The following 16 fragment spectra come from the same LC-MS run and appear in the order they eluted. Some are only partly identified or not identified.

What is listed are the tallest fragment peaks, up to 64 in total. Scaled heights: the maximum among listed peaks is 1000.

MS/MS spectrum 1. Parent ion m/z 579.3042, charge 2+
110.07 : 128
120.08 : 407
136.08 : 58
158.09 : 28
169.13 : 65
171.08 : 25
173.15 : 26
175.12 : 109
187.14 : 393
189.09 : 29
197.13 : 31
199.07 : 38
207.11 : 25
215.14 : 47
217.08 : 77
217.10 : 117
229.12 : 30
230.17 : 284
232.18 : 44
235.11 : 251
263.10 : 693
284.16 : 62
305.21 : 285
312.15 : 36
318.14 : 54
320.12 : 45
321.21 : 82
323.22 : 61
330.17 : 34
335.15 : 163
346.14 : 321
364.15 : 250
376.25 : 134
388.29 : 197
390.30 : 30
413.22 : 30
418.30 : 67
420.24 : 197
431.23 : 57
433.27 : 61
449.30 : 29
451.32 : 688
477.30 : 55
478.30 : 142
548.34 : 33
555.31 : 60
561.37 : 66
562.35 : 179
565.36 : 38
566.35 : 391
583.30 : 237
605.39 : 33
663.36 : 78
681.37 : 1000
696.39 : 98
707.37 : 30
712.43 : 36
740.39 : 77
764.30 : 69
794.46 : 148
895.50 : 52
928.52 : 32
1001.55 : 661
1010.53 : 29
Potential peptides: {"FDTIDDK(+304.21)": "99%"}
Ions assigned:
451.32 y1
566.35 y2
681.37 y3
794.46 y4
895.50 y5
1010.53 y6
263.10 b2
364.15 b3
548.34 y2-H2O
663.36 y3-H2O
346.14 b3-H2O
235.11 a2
187.14 TI-CO internal
189.09 DT-CO internal
197.13 TI-H2O internal
199.07 DT-H2O internal
215.14 TI internal
217.08 DT internal
229.12 ID internal
312.15 DTI-H2O internal
330.17 DTI internal
120.08 immonium F
305.21 cleaved tag

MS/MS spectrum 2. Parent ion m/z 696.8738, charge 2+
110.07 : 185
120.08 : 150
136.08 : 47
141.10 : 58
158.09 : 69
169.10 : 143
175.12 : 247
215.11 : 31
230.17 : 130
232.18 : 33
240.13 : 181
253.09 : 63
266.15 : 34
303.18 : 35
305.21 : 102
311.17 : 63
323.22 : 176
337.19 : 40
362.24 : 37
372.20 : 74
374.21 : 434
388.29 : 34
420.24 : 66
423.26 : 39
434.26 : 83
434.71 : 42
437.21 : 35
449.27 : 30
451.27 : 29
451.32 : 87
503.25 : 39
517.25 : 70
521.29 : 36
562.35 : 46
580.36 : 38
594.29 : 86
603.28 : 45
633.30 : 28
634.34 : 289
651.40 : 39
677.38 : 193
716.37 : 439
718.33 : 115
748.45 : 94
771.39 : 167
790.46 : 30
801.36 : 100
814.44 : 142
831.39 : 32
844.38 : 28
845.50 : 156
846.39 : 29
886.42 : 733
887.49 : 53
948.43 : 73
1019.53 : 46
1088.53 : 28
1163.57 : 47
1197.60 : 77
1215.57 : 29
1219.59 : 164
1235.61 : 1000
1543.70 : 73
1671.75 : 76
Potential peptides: {"(+304.21)-GSLDLGGDAAGR": "99%"}
Ions assigned:
175.12 y1
303.18 y3
374.21 y4
603.28 y7
716.37 y8
831.39 y9
362.24 b1
449.27 b2
562.35 b3
677.38 b4
790.46 b5
1019.53 b8
158.09 y1-NH3
215.11 y2-NH3
305.21 cleaved tag

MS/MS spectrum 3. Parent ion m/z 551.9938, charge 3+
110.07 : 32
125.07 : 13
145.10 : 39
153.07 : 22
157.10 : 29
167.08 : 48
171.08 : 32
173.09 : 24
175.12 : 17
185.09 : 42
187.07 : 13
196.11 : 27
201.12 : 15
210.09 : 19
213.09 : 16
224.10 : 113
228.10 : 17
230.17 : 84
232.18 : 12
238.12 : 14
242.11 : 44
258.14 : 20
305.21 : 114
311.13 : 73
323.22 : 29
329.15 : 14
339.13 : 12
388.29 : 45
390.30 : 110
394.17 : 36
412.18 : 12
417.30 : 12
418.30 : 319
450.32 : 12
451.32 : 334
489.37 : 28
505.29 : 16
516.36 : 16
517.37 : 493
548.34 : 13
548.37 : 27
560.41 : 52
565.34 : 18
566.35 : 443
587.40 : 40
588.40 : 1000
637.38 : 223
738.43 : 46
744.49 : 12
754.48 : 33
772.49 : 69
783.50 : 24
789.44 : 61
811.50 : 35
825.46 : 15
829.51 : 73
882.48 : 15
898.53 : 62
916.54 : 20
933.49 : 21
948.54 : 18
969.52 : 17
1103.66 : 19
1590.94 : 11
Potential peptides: {"(+304.21)-IVAPSGSTADK(+304.21)": "99%"}
Ions assigned:
451.32 y1
566.35 y2
637.38 y3
738.43 y4
825.46 y5
882.48 y6
969.52 y7
418.30 b1
517.37 b2
588.40 b3
772.49 b5
829.51 b6
916.54 b7
548.34 y2-H2O
754.48 b5-H2O
811.50 b6-H2O
898.53 b7-H2O
390.30 a1
489.37 a2
560.41 a3
744.49 a5
145.10 TA-CO internal
157.10 PS-CO internal
167.08 PS-H2O internal
173.09 TA internal
185.09 PS internal
187.07 AD internal
224.10 PSG-H2O internal
242.11 PSG internal
329.15 PSGS internal
305.21 cleaved tag

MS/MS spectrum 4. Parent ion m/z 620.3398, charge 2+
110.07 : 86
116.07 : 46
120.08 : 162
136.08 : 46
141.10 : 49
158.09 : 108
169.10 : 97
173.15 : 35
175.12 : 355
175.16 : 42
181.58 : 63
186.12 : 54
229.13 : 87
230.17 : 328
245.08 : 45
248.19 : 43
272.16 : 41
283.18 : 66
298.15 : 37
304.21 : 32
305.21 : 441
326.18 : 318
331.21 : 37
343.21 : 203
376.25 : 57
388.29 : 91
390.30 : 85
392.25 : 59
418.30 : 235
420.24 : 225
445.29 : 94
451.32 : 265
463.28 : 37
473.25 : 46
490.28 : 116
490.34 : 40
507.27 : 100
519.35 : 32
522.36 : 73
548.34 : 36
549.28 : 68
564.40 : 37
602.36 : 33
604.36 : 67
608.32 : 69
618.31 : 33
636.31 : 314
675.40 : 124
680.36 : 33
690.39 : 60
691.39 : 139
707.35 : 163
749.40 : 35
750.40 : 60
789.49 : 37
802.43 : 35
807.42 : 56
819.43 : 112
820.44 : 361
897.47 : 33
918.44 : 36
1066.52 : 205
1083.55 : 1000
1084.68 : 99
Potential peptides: {"(+304.21)-DESLFPAR isolated at M+1": "99%"}
Ions assigned:
175.12 y1
343.21 y3
490.28 y4
690.39 y6
819.43 y7
420.24 b1
549.28 b2
636.31 b3
749.40 b4
158.09 y1-NH3
229.13 y2-NH3
326.18 y3-NH3
473.25 y4-NH3
618.31 b3-H2O
392.25 a1
608.32 a3
120.08 immonium F
305.21 cleaved tag
691.39 y6 M+1
750.40 b4 M+1
820.44 y7 M+1

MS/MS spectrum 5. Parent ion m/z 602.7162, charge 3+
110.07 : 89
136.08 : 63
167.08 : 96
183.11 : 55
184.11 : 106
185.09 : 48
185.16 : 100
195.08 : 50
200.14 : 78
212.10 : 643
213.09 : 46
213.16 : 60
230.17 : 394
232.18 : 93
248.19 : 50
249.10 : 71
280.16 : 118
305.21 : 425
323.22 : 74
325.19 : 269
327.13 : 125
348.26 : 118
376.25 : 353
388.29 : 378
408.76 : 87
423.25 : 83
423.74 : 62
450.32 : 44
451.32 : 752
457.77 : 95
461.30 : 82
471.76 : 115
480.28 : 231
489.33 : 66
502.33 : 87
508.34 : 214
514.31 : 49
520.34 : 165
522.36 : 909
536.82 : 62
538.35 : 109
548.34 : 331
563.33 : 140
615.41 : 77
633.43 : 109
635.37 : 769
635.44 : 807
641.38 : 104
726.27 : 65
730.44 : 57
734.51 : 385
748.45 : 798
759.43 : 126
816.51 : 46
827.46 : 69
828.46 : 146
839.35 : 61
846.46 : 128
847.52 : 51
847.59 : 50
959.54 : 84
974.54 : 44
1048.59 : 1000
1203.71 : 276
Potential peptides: {"LSK(+304.21)DPNIVIAK(+304.21)": "99%"}
Ions assigned:
451.32 y1
522.36 y2
635.44 y3
734.51 y4
847.59 y5
633.43 b3
748.45 b4
423.25 b5 2+
959.54 b6
480.28 b6 2+
536.82 b7 2+
183.11 b2-H2O
615.41 b3-H2O
730.44 b4-H2O
471.76 b6-NH3 2+
325.19 PNI internal
327.13 DPN internal
635.37 SK(+304.21)D internal
759.43 K(+304.21)DPN internal
305.21 cleaved tag

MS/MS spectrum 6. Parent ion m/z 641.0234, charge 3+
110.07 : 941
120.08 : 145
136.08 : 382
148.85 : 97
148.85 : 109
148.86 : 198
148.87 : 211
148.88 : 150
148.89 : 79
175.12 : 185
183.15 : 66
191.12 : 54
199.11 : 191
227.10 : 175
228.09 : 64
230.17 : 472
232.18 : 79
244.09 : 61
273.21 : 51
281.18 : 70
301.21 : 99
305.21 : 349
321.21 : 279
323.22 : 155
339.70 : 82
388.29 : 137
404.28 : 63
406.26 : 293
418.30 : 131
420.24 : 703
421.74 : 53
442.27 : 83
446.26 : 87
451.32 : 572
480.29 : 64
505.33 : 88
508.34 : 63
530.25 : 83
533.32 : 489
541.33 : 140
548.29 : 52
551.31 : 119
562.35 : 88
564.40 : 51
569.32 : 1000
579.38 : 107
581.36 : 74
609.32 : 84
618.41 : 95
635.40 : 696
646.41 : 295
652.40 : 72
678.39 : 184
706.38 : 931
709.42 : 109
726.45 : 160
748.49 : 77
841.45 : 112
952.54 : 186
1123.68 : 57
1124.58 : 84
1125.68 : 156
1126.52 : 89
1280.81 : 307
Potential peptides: {"(+304.21)-TYHYVPEFQK(+304.21) isolated at M+1": "99%"}
Ions assigned:
451.32 y1
579.38 y2
726.45 y3
952.54 y5
406.26 b1
569.32 b2
706.38 b3
562.35 y2-NH3
709.42 y3-NH3
551.31 b2-H2O
541.33 a2
678.39 a3
199.11 PE-CO internal
227.10 PE internal
110.07 immonium H
120.08 immonium F
136.08 immonium Y
305.21 cleaved tag

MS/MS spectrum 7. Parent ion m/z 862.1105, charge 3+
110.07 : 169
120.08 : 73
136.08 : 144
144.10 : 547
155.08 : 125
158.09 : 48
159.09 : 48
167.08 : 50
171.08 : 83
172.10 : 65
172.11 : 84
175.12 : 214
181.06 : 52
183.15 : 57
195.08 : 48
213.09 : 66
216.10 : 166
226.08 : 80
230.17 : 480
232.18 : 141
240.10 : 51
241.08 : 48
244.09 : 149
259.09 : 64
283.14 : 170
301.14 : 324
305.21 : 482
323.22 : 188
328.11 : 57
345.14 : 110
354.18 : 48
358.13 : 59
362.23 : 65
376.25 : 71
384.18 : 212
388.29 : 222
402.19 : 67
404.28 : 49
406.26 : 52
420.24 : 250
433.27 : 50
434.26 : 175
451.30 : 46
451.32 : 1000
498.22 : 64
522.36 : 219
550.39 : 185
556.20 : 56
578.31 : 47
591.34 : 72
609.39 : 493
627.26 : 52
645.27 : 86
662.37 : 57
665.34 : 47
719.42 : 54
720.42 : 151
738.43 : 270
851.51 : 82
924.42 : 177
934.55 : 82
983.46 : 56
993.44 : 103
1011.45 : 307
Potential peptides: {"(+304.21)-N(+0.98)GTSGSDSPGQAVEAEEIVK(+304.21)": "80%", "other": "20%"}
Ions assigned:
451.32 y1
550.39 y2
420.24 b1
578.31 b3
665.34 b4
924.42 b7
1011.45 b8
993.44 b8-H2O
983.46 a8
283.14 PGQ internal
354.18 PGQA internal
305.21 cleaved tag

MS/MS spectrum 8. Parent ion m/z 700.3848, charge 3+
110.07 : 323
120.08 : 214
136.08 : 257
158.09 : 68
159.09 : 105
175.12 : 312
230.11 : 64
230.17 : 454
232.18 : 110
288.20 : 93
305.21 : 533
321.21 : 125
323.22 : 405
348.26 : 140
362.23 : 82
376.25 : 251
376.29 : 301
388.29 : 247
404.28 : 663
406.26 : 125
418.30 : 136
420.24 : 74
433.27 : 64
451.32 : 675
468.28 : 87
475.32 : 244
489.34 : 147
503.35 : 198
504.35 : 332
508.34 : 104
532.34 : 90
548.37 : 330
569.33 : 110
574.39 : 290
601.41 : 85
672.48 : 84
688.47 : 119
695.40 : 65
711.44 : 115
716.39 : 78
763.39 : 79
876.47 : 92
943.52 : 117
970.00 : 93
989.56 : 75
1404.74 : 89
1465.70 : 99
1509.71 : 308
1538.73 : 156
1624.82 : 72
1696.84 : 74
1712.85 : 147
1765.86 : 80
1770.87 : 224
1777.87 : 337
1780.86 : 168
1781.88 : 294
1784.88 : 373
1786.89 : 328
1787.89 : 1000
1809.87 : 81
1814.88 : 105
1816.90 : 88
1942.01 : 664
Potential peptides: no peptide assigned

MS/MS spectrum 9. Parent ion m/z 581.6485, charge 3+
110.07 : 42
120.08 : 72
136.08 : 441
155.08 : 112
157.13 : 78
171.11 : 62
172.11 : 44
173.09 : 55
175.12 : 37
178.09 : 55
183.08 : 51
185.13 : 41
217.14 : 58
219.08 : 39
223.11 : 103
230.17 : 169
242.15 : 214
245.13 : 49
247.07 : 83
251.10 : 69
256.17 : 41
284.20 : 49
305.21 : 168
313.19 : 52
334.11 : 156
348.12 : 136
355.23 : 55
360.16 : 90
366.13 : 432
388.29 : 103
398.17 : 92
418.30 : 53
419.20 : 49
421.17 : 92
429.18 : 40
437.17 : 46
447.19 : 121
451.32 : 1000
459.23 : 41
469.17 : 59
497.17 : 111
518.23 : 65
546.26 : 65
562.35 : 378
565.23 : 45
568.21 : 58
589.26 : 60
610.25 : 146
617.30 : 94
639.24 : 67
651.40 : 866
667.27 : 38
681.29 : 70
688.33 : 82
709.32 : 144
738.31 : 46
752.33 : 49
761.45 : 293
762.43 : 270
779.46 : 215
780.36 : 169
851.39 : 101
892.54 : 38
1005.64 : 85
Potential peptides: {"YSDMIVAAIQAEK(+304.21)": "99%"}
Ions assigned:
451.32 y1
651.40 y3
779.46 y4
892.54 y5
251.10 b2
366.13 b3
497.17 b4
610.25 b5
709.32 b6
780.36 b7
851.39 b8
562.35 y2-H2O
761.45 y4-H2O
762.43 y4-NH3
348.12 b3-H2O
223.11 a2
469.17 a4
157.13 AI-CO internal
171.11 VA internal
185.13 AI internal
217.14 MI-CO internal
219.08 DM-CO internal
242.15 IQ internal
245.13 MI internal
247.07 DM internal
256.17 AAI internal
284.20 IVA internal
313.19 AIQ internal
334.11 SDM internal
355.23 IVAA internal
360.16 DMI internal
447.19 SDMI internal
459.23 DMIV internal
136.08 immonium Y
305.21 cleaved tag

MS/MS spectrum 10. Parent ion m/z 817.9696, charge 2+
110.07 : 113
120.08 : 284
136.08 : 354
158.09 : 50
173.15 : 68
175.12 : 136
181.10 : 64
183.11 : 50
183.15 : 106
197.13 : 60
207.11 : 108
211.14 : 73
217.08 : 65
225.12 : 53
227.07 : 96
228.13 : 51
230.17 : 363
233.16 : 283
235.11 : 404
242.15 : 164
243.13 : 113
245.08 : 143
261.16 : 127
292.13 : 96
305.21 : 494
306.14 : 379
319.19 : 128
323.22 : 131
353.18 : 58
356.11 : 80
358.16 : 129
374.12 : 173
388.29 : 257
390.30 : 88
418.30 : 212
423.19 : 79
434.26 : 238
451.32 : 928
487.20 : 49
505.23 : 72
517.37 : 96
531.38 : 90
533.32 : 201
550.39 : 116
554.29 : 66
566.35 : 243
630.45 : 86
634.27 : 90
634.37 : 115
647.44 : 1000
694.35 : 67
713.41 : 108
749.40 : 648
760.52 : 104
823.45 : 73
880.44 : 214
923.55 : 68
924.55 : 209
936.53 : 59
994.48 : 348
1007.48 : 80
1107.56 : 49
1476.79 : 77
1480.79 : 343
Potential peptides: {"FIEDELQIPVK(+304.21)": "99%"}
Ions assigned:
451.32 y1
550.39 y2
647.44 y3
760.52 y4
261.16 b2
505.23 b4
634.27 b5
233.16 a2
356.11 EDE-H2O internal
358.16 IED internal
374.12 EDE internal
487.20 IEDE internal
120.08 immonium F
305.21 cleaved tag

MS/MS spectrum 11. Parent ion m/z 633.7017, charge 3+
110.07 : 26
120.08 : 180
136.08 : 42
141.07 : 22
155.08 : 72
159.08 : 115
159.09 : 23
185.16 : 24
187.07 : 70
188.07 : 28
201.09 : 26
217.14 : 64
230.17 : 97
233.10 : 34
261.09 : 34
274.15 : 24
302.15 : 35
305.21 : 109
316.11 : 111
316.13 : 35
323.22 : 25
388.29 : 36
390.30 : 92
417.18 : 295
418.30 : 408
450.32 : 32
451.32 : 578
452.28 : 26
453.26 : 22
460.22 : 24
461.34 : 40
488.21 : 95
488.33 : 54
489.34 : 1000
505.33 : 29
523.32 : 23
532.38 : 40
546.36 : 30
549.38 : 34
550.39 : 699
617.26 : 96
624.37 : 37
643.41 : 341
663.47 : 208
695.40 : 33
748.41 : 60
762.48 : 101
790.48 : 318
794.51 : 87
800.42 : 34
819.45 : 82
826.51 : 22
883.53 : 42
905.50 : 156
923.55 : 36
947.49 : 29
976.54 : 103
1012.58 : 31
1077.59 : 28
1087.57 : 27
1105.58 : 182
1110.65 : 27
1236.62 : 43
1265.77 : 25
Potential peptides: {"(+304.21)-LAPGFN(+0.98)AEMIVK(+304.21)": "99%"}
Ions assigned:
451.32 y1
550.39 y2
663.47 y3
794.51 y4
923.55 y5
418.30 b1
489.34 b2
643.41 b4
790.48 b5
905.50 b6
976.54 b7
1105.58 b8
1236.62 b9
1087.57 b8-H2O
390.30 a1
461.34 a2
762.48 a5
1077.59 a8
155.08 PG internal
159.08 N(+0.98)A-CO internal
187.07 N(+0.98)A internal
201.09 AE internal
233.10 EM-CO internal
261.09 EM internal
302.15 PGF internal
316.11 N(+0.98)AE internal
417.18 PGFN(+0.98) internal
488.21 PGFN(+0.98)A internal
617.26 PGFN(+0.98)AE internal
120.08 immonium F
305.21 cleaved tag

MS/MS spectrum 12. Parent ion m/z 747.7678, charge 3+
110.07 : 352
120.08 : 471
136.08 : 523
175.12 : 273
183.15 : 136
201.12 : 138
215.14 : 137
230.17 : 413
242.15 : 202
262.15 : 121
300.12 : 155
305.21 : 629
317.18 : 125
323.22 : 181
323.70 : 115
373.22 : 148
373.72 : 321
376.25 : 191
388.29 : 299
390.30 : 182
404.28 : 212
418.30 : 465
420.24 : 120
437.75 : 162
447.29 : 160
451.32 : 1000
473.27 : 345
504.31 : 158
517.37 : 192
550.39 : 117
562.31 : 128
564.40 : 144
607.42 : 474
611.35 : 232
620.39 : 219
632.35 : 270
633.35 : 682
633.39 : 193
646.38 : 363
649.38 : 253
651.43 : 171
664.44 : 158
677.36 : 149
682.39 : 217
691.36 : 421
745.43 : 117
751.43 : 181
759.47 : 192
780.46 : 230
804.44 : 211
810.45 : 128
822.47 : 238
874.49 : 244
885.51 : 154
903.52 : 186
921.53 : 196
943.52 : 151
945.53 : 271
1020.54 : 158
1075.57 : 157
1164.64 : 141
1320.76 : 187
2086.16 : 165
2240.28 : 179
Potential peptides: {"(+304.21)-IVFAADGLLW(+31.99)PDK(+304.21)R": "40%", "other": "60%"}
Ions assigned:
175.12 y1
607.42 y2
1320.76 y8
418.30 b1
517.37 b2
664.44 b3
921.53 b6
1020.54 y5-NH3
903.52 b6-H2O
390.30 a1
120.08 immonium F
305.21 cleaved tag

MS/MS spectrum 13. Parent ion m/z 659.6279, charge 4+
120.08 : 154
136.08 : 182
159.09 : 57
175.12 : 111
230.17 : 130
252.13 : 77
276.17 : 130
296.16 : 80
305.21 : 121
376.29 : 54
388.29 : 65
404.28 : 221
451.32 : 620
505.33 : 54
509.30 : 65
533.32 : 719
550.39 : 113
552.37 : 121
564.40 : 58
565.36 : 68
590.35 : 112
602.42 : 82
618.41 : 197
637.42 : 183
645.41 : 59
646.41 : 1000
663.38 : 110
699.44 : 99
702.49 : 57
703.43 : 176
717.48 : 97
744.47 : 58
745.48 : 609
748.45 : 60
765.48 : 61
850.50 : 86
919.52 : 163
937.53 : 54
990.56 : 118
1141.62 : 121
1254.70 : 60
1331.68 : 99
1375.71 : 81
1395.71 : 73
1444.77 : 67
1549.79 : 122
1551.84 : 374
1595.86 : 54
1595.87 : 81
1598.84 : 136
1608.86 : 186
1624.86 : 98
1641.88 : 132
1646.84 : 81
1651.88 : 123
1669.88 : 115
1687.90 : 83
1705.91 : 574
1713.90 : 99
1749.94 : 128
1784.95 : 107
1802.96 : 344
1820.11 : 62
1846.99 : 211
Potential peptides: {"(+304.21)-VELVPPTPAEIPTAIQSVK(+304.21) with a calcium ion in place of two protons (+37.947 Da) (unlocalised)": "90%"}
Ions assigned:
451.32 y1
550.39 y2
637.42 y3
765.48 y4
1595.86 y12
404.28 b1
533.32 b2
646.41 b3
745.48 b4
1375.71 b10
748.45 y4-NH3
376.29 a1
505.33 a2
618.41 a3
717.48 a4
296.16 PPT internal
305.21 cleaved tag

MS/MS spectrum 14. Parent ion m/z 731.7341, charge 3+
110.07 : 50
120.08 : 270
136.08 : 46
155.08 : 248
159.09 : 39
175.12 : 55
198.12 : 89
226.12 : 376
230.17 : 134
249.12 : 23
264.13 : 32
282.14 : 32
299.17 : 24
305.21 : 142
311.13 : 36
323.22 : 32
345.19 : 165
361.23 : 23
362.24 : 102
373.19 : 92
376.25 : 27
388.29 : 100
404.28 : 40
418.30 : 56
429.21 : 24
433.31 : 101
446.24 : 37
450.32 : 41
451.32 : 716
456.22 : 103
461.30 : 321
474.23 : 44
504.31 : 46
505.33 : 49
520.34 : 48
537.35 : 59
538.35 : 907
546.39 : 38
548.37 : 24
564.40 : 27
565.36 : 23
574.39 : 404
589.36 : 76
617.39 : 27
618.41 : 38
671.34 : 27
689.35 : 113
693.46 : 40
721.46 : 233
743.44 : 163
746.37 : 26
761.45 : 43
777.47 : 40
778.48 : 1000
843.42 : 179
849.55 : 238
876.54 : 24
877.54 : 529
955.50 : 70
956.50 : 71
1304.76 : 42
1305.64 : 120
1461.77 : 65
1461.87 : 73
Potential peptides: {"(+304.21)-GVLFGVPGAFTPGC(+47.98)SK(+304.21)": "90%"}
Ions assigned:
451.32 y1
538.35 y2
689.35 y3
746.37 y4
843.42 y5
362.24 b1
461.30 b2
574.39 b3
721.46 b4
778.48 b5
877.54 b6
520.34 y2-H2O
671.34 y3-H2O
433.31 a2
546.39 a3
693.46 a4
849.55 a6
155.08 PG internal
226.12 PGA internal
249.12 FT internal
373.19 PGAF internal
474.23 PGAFT internal
120.08 immonium F
305.21 cleaved tag

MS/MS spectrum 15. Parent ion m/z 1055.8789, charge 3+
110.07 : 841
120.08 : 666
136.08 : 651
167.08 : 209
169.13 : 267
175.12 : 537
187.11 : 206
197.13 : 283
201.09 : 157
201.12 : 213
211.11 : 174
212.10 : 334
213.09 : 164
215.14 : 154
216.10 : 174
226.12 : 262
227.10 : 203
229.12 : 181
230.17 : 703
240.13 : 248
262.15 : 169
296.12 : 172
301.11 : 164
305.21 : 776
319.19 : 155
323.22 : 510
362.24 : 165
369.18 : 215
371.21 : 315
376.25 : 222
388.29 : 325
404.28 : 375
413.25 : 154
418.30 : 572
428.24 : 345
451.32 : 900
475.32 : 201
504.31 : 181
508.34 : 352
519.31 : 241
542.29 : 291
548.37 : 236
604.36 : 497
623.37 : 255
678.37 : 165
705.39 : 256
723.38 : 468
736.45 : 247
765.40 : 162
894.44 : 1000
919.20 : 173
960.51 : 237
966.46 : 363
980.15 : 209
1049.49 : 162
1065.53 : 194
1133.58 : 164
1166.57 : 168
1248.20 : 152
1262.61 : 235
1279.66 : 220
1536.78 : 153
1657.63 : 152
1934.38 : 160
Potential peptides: {"(+304.21)-AQSSSEPAAEEYTLMSIDTIIN(+0.98)GK(+304.21) isolated at M+1": "80%", "other": "20%"}
Ions assigned:
451.32 y1
508.34 y2
623.37 y3
736.45 y4
376.25 b1
504.31 b2
678.37 b4
765.40 b5
894.44 b6
1133.58 b9
1262.61 b10
240.13 PAA internal
369.18 EPAA internal
136.08 immonium Y
305.21 cleaved tag

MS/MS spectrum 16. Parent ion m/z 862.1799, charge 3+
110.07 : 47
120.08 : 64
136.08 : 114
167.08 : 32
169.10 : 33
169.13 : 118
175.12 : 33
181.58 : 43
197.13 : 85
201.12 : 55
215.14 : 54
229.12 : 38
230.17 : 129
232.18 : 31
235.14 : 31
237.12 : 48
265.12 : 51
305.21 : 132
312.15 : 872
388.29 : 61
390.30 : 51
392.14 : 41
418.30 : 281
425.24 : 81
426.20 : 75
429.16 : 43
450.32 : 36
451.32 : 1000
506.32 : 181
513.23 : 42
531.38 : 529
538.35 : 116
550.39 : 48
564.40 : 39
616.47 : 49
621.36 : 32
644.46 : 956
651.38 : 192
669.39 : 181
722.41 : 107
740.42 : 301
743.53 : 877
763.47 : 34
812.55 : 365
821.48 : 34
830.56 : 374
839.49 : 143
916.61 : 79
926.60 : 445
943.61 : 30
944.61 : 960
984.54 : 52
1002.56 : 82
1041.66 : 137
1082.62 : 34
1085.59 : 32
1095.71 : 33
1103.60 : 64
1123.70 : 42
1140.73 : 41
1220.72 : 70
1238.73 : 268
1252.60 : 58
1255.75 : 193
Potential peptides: {"(+304.21)-LLIVSNPVDILTYVAW(+31.99)K(+304.21)": "90%"}
Ions assigned:
451.32 y1
669.39 y2
740.42 y3
839.49 y4
1002.56 y5
1103.60 y6
418.30 b1
531.38 b2
644.46 b3
743.53 b4
830.56 b5
944.61 b6
1041.66 b7
1140.73 b8
1255.75 b9
651.38 y2-H2O
722.41 y3-H2O
821.48 y4-H2O
1085.59 y6-H2O
812.55 b5-H2O
926.60 b6-H2O
1123.70 b8-NH3
1238.73 b9-NH3
390.30 a1
616.47 a3
916.61 a6
169.13 PV-CO internal
197.13 PV internal
201.12 DI-CO internal
215.14 LT internal
229.12 DI internal
237.12 TY-CO internal
265.12 TY internal
312.15 PVD internal
425.24 PVDI internal
426.20 NPVD internal
136.08 immonium Y
305.21 cleaved tag

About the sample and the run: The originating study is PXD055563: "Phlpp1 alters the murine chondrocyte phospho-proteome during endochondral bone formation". Organism of origin: Mus musculus. The sample: material: chondrocytes; extract: total protein (unenriched); fraction: 09. Enzymatic digestion was performed using trypsin. Acquired on Orbitrap Fusion Lumos.